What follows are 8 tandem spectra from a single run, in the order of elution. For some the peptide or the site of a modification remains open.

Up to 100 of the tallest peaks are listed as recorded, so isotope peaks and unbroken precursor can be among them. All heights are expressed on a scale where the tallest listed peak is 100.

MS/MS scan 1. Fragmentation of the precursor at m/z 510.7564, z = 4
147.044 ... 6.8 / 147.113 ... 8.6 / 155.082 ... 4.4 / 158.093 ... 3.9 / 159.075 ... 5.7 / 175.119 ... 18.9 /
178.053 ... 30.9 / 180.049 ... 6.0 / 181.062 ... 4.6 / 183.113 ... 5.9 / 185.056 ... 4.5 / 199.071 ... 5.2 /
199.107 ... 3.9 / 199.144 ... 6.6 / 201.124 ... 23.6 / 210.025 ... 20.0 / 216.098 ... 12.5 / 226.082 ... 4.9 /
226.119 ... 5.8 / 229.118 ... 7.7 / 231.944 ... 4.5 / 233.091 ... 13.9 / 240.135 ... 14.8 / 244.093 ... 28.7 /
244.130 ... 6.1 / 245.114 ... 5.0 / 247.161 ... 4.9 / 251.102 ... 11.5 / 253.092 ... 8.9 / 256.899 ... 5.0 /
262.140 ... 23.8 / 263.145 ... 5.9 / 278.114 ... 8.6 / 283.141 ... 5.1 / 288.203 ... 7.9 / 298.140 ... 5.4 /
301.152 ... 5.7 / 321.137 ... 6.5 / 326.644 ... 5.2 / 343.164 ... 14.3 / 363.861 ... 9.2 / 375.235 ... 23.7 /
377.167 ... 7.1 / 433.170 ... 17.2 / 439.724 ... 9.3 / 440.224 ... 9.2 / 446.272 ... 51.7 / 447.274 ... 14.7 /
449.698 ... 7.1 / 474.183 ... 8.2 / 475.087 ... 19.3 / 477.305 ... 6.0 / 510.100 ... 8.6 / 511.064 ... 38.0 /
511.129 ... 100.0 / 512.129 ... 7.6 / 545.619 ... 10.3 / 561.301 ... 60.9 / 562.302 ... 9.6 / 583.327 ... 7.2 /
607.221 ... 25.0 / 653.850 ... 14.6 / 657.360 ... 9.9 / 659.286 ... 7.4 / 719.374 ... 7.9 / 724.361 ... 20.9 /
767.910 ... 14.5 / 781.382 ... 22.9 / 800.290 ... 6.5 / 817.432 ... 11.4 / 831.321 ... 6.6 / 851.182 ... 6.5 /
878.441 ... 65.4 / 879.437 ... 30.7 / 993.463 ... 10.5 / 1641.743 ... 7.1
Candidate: YNEVVEKGKDPGYDASLR (99%)
Calculated mass: 2038.9960 Da
Fragment assignments: 878.441: y8 | 561.301: y5 | 446.272: y4 | 879.437: y8 isotope | 244.093: int NE | 375.235: y3 | 201.124: int SL | 781.382: y7 | 724.361: y6 | 175.119: y1 | 433.170: int DPGY | 447.274: y4 isotope | 653.850: y12²⁺ | 343.164: int NEV | 216.098: int NE-CO | 817.432: y15²⁺ | 993.463: y9 | 562.302: y5 isotope | 439.724: y8²⁺ | 440.224: y8²⁺ isotope | 278.114: b2 | 288.203: y2 | 229.118: int EV | 199.144: int VV | 244.130: int KD | 183.113: int SL-H2O | 159.075: int AS | 301.152: int GKD | 226.082: int NE-H2O | 155.082: int PG | 158.093: y1-NH3

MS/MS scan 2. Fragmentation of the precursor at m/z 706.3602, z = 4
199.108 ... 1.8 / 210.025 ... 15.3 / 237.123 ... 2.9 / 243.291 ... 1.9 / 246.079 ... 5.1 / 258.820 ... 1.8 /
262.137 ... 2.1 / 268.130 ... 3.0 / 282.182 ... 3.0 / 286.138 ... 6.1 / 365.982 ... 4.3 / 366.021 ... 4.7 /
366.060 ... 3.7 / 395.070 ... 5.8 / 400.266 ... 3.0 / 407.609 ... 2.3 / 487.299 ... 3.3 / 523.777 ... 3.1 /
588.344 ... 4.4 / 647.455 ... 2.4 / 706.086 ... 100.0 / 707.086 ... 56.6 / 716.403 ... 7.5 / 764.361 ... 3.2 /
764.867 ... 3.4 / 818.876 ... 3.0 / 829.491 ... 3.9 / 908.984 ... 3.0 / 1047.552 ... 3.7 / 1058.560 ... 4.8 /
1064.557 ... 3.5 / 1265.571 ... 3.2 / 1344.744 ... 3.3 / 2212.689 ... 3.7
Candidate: TTTYPALC(cam)VHSLSVYANDIQTSPKR (90%)
Calculated mass: 2821.4069 Da
Fragment assignments: 716.403: y6 | 286.138: b3-H2O | 1058.560: y9 | 588.344: y5 | 829.491: y7 | 487.299: y4 | 282.182: int PAL | 400.266: y3

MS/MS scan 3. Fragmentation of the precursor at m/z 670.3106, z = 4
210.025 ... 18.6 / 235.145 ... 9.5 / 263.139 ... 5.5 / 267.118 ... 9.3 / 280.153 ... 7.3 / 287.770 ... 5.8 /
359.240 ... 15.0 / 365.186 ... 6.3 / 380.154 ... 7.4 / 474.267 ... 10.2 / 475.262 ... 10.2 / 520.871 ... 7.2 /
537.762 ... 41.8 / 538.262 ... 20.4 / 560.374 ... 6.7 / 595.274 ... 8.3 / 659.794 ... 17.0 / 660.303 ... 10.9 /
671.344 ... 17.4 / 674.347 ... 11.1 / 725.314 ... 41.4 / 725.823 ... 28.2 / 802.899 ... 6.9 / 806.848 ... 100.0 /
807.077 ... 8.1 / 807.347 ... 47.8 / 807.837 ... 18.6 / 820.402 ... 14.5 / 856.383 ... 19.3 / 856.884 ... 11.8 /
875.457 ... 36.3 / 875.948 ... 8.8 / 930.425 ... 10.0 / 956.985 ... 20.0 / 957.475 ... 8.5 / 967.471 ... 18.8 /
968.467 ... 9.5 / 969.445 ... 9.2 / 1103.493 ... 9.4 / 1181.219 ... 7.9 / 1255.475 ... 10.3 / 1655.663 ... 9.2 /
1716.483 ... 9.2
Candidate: VDMKAGFAFVYMEDERDAEDAIR (90%)
Calculated mass: 2677.2152 Da
Fragment assignments: 806.848: y13²⁺ | 807.347: y13²⁺ isotope | 537.762: y9²⁺ | 725.314: y12²⁺ | 538.262: y9²⁺ isotope | 856.383: y14²⁺ | 967.471: b9 | 659.794: y11²⁺ | 359.240: y3 | 820.402: b8 | 856.884: y14²⁺ isotope | 674.347: y6 | 474.267: y4 | 968.467: b9 isotope | 235.145: int VY-CO | 595.274: y10²⁺ | 263.139: int VY

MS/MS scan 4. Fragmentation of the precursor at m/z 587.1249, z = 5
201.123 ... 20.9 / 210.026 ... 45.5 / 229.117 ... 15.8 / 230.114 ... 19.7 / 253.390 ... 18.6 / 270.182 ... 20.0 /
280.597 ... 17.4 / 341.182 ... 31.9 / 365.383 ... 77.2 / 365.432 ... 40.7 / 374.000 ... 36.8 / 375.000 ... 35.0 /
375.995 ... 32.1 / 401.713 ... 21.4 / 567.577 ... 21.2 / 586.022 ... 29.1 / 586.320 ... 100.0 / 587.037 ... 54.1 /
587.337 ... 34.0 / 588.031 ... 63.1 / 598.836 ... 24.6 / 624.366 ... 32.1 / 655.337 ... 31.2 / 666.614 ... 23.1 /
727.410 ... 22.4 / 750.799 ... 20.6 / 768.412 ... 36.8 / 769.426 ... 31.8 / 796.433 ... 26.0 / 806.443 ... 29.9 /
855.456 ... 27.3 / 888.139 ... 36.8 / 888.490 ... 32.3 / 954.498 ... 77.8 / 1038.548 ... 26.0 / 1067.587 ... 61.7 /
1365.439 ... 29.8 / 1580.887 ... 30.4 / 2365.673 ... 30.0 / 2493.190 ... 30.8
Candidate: VGIVEEPDKAVLTQAWKLWIEEHIK (90%)
Calculated mass: 2930.5906 Da
Fragment assignments: 954.498: y7 | 1067.587: y8 | 888.139: y22³⁺ | 768.412: y6 | 624.366: int PDKAVL | 341.182: int PDK | 655.337: y5 | 1580.887: y12 | 1038.548: b10 | 270.182: b3

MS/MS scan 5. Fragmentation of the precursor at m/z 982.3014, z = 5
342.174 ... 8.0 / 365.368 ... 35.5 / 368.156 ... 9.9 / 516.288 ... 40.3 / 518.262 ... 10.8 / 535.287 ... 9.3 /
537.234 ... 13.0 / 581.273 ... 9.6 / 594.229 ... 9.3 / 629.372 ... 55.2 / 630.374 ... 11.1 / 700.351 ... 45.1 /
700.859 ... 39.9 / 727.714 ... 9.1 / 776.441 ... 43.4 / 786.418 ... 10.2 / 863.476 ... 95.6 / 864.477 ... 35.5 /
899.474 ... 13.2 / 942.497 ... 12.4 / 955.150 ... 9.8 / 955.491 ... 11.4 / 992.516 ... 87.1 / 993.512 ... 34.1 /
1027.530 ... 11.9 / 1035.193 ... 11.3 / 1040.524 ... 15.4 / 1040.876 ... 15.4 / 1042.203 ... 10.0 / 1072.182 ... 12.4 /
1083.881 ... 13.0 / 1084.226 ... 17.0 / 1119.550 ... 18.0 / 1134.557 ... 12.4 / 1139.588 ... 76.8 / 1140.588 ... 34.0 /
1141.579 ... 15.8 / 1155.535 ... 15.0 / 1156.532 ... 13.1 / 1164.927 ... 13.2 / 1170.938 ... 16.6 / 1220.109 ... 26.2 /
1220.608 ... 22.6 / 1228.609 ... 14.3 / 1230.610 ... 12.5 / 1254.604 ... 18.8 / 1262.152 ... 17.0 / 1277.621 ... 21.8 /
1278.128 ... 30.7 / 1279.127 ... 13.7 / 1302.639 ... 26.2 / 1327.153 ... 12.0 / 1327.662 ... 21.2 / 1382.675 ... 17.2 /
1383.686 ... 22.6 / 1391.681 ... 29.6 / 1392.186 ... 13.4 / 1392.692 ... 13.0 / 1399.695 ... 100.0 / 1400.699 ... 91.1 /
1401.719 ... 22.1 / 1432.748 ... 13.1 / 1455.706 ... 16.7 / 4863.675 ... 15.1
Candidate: FLEQQNQVLQTKWELLQQVDTSTRTHNLEPYFESFINNLR (90%)
Calculated mass: 4906.4678 Da
Fragment assignments: 1399.695: y11 | 863.476: y7 | 1400.699: y11 isotope | 992.516: y8 | 1139.588: y9 | 629.372: y5 | 700.351: y11²⁺ | 776.441: y6 | 516.288: y4 | 700.859: y11²⁺ isotope | 864.477: y7 isotope | 993.512: y8 isotope | 1140.588: y9 isotope | 1278.128: y21²⁺ isotope | 1220.109: y20²⁺ | 1302.639: y10 | 1220.608: y20²⁺ isotope | 1383.686: y11-NH3 isotope | 1277.621: y21²⁺ | 1327.662: y22²⁺ isotope | 1382.675: y11-NH3 | 1228.609: b10 | 537.234: int EPYF | 1327.153: y22²⁺ | 630.374: y5 isotope | 518.262: b4

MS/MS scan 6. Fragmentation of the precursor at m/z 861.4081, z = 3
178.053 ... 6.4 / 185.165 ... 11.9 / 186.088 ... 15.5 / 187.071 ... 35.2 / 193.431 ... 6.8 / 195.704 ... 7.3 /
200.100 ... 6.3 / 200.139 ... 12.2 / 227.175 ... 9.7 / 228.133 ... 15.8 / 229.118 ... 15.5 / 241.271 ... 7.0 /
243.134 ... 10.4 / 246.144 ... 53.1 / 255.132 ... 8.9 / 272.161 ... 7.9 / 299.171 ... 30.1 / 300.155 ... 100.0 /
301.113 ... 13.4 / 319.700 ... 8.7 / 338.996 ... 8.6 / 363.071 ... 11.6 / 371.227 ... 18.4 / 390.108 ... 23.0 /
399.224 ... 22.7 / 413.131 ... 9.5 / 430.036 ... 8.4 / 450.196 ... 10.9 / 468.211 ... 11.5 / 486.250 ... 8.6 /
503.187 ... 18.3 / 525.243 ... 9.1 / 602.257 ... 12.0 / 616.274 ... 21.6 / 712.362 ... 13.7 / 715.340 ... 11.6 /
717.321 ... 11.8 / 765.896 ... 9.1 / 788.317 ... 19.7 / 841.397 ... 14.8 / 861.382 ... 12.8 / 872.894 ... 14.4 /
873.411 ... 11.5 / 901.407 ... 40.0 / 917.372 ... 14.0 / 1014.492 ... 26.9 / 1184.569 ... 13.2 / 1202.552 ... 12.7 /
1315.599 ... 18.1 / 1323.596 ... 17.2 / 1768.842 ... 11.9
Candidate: GELVGGC(cam)DILTSMYENGELANILN (90%)
Calculated mass: 2581.2040 Da
Fragment assignments: 300.155: b3 | 246.144: y2 | 901.407: b9 | 187.071: b2 | 299.171: int LAN | 1014.492: b10 | 390.108: int GGC(cam)D | 399.224: b4 | 788.317: b8 | 371.227: a4 | 1315.599: b13-H2O | 228.133: y2-H2O | 229.118: y2-NH3 | 186.088: int AN | 301.113: int ENG | 1184.569: b12-H2O | 873.411: a9 | 243.134: int EL | 227.175: int IL | 272.161: a3

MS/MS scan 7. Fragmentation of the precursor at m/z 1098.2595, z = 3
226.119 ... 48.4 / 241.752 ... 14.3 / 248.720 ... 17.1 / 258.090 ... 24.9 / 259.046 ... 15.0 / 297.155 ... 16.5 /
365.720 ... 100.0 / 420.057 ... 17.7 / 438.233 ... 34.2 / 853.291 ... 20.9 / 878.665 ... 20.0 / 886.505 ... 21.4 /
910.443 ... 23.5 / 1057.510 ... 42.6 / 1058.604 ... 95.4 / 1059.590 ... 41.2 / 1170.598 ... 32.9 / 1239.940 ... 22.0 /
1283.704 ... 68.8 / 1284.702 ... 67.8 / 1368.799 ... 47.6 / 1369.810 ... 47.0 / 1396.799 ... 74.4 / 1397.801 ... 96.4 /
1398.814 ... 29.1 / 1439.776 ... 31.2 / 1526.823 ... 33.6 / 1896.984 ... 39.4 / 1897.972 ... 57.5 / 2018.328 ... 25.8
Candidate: NLRELLFTAPGALPC(cam)LSGVILFEETLYQK (90%)
Calculated mass: 3291.7577 Da
Fragment assignments: 1397.801: b13 isotope | 1058.604: b9 | 1396.799: b13 | 1283.704: b12 | 1284.702: b12 isotope | 1897.972: y16 isotope | 226.119: int APG | 1368.799: a13 | 1369.810: a13 isotope | 1057.510: y8 | 1896.984: y16 | 438.233: y3 | 1526.823: y13 | 1170.598: y9 | 1439.776: y12 | 1398.814: b13 2nd isotope | 258.090: int PC(cam) | 910.443: y7 | 886.505: b7 | 297.155: int APGA

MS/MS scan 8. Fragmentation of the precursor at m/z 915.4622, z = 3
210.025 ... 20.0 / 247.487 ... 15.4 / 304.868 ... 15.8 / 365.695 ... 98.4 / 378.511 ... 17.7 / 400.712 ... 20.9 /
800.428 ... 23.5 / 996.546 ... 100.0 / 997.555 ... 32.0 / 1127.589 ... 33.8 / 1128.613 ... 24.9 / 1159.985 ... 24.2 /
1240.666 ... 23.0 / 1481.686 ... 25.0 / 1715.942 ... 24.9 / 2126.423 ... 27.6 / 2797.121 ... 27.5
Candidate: MVMPGDNVTAVFELIMPVPLETGQR (60%)
Fragment assignments: 996.546: y9 | 1127.589: y10 | 997.555: y9 isotope | 800.428: y7 | 1240.666: y11 | 400.712: y7²⁺

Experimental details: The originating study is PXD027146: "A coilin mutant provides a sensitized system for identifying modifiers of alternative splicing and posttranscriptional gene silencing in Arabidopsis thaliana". The analysed material came from Arabidopsis thaliana. Recorded for this sample: strain: Col-0; material: seedlings; time: 2 weeks old. Enzyme: trypsin. The fragmentation method was HCD, and the measurements were made on Q Exactive.